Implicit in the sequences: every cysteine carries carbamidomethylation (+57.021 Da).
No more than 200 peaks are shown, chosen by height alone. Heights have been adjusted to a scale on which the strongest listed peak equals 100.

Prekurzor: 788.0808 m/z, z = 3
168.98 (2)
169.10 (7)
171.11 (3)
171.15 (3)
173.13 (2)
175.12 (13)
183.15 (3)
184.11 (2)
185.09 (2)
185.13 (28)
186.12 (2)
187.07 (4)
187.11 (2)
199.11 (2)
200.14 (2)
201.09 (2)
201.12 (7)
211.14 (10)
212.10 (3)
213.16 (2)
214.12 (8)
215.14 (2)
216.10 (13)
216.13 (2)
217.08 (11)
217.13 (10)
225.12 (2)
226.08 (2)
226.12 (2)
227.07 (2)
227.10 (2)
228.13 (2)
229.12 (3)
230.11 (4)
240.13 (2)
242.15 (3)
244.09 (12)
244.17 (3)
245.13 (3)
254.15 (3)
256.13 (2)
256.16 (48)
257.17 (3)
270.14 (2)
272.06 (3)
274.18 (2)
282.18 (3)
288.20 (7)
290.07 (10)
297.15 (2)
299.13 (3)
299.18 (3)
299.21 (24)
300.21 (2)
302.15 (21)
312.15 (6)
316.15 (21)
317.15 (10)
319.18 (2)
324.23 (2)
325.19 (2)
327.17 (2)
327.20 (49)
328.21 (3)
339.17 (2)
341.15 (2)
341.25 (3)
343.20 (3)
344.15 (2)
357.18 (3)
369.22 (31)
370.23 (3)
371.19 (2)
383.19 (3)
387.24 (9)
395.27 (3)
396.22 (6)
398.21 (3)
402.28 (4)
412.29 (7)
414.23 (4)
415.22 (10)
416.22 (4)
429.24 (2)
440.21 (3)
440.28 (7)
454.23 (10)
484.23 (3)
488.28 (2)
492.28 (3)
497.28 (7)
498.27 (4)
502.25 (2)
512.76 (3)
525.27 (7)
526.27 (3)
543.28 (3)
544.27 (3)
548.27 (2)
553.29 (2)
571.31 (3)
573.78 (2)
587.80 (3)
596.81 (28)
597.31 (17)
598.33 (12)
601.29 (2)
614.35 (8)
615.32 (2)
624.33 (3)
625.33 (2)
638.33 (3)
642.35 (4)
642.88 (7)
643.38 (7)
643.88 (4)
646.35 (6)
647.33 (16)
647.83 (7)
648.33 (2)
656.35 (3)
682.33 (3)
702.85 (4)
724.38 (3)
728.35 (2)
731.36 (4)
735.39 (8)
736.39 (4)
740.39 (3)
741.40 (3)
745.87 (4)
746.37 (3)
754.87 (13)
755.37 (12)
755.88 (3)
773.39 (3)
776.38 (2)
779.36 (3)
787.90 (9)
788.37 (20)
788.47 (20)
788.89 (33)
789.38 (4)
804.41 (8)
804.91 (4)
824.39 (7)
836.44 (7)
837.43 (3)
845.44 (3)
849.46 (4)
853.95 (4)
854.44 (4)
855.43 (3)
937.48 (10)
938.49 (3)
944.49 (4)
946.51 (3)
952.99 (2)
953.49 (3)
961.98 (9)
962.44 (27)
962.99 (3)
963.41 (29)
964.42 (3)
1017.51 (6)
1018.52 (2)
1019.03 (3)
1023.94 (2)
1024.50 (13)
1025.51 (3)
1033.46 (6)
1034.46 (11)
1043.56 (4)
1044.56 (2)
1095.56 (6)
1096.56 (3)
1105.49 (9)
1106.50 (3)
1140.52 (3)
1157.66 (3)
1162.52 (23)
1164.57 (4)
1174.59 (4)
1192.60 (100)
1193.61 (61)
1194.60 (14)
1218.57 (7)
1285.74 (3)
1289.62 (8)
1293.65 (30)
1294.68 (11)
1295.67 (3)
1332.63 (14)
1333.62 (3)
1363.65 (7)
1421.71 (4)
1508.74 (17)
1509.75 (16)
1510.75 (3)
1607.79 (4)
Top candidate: LAAAISEVVSQTPASTTHTGAPPR
Assignment confidence: 99%
Modified residues: none
Elemental formula: C101H168N30O35
Theoretical neutral mass: 2361.2288 Da
Error: -3.5 ppm
Explained intensity: 55%
Cleavages seen: 20 of 23
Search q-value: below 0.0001
Peak identities:
| m/z | ion |
|---|---|
| 1192.60 | y12 |
| 1193.61 | y12 iso1 |
| 327.20 | b4 |
| 256.16 | b3 |
| 369.22 | y3 |
| 1293.65 | y13 |
| 185.13 | b2 |
| 596.81 | y12++ |
| 299.21 | a4 |
| 316.15 | int SEV |
| 597.31 | y12++ iso1 |
| 1508.74 | y15 |
| 647.33 | y13++ |
| 1509.75 | y15 iso1 |
| 1194.60 | y12 iso2 |
| 754.87 | y15++ |
| 175.12 | y1 |
| 216.10 | int SQ |
| 1024.50 | y10 |
| 598.33 | y6 |
| 217.08 | int SE |
| 937.48 | y9 |
| 317.15 | int SQT |
| 961.98 | b20++ |
| 214.12 | int AAA |
| 804.41 | y16++ |
| 735.39 | y7 |
| 440.28 | b5 |
| 201.12 | int IS |
| 836.44 | y8 |
| 497.28 | y5 |
| 169.10 | int PA |
| 412.29 | a5 |
| 1095.56 | y11 |
| 416.22 | int VSQT |
| 854.44 | y17++ iso1 |
| 745.87 | y15-H2O++ |
| 804.91 | y16++ iso1 |
| 1421.71 | y14 |
| 1174.59 | y12-H2O |
| 414.23 | int VVSQ |
| 702.85 | y14-NH3++ |
| 853.95 | y17++ |
| 736.39 | y7 iso1 |
| 230.11 | int QT |
| 1607.79 | y16 |
| 212.10 | int QT-H2O |
| 587.80 | y12-H2O++ |
| 299.13 | int SQT-H2O |
| 638.33 | y13-H2O++ |
| 1025.51 | y10 iso1 |
| 343.20 | int AAIS |
| 1510.75 | y15 iso2 |
| 370.23 | y3 iso1 |
| 512.76 | y10++ |
| 357.18 | int TPAS |
| 257.17 | b3 iso1 |
| 746.37 | y15-H2O++ iso1 |
| 229.12 | int EV |
| 953.49 | b20-H2O++ iso1 |
| 328.21 | b4 iso1 |
| 656.35 | b7 |
| 938.49 | y9 iso1 |
| 398.21 | int QTPA |
| 1096.56 | y11 iso1 |
| 171.11 | int TP-CO |
| 548.27 | y11++ |
| 952.99 | b20-H2O++ |
| 187.11 | int VS |
| 270.14 | int TPA |
| 327.17 | int QTP |
| 300.21 | a4 iso1 |
| 226.12 | int GAP |
| 199.11 | int TP |
| 173.13 | int IS-CO |

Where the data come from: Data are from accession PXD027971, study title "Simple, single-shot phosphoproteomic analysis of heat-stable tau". The study covers Macaca mulatta and Rattus norvegicus. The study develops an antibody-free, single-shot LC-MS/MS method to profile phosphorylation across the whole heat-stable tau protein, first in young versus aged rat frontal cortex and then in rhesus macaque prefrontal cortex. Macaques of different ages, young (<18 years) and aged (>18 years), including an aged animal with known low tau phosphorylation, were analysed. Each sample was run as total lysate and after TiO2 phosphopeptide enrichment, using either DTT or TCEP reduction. The sample: material: dorsolateral prefrontal cortex; time: 15.5 years of age; age group: young; extract: heat-stable fraction, total lysate (unenriched). Digestion enzyme: trypsin. The peptides were measured on Q Exactive.